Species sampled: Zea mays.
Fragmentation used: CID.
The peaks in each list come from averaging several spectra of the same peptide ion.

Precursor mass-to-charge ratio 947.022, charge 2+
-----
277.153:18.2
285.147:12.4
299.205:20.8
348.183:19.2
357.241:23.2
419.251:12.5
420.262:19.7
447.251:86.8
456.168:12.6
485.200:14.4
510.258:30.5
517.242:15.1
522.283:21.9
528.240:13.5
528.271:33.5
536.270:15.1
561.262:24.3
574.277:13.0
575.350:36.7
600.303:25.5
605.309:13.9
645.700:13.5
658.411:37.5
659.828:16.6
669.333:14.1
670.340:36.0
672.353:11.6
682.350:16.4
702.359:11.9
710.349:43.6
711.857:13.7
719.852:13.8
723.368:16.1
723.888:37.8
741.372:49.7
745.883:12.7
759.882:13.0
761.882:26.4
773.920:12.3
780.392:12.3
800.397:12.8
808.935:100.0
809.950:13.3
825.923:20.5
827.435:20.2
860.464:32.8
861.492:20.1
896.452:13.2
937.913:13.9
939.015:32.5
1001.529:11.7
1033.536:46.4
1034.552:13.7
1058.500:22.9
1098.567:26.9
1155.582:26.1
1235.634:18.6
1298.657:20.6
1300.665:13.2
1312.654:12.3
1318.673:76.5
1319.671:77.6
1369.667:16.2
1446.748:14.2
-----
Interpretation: YLAVKPSTPYDTTVLPK
Estimated confidence: 90%
Alternative assignments: n/a
Formula: C89H141N19O26 | Calculated mass: 1892.0295 Da | Bond coverage: 7 of 16 | Source protein: Glucose-6-phosphate isomerase, cytosolic (PHI1, P49105) | Location: 550-566 | Species: Zea mays | Stretches of unproven order: Y1-L2, P6-T8, P9-D11, T12-V14, L15-K17
Peak labels:
b2+	277.153
int AVK	299.205
b3+	348.183
y3+	357.241
a4+	419.251
b4+	447.251
b5+	575.350
y6+	658.411
y12++	659.828
b13-H2O++	710.349
y13++	723.888
b14-H2O++	759.882
y15-NH3++	800.397
y15++	808.935
b8+	860.464
y9+	1033.536
y9+ iso1	1034.552
b11+	1235.634
y12-H2O+	1300.665
y12+	1318.673
b12-NH3+	1319.671
y13+	1446.748